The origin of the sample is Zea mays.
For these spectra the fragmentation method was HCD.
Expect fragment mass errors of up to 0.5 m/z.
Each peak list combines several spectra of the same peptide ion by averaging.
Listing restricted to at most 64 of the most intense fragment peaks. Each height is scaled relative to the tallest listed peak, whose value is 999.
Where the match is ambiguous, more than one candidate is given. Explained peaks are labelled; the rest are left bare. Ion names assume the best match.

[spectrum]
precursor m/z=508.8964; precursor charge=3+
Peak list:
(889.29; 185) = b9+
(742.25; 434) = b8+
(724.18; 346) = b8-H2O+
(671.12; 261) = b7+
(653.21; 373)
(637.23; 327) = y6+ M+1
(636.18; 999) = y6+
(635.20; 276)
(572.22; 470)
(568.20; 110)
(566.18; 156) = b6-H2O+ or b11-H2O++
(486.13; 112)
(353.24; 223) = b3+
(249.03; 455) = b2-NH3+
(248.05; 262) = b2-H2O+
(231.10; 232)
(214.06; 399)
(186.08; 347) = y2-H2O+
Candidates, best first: {"QHSSSGSAFM[Oxidation]IGDGK": "fairly high, 90%"}
PTMs: oxidation on M10
Calculated mass: 1523.6675 Da
Order not fixed by the main ion series: Q1-S3, S4-S7, M10-K15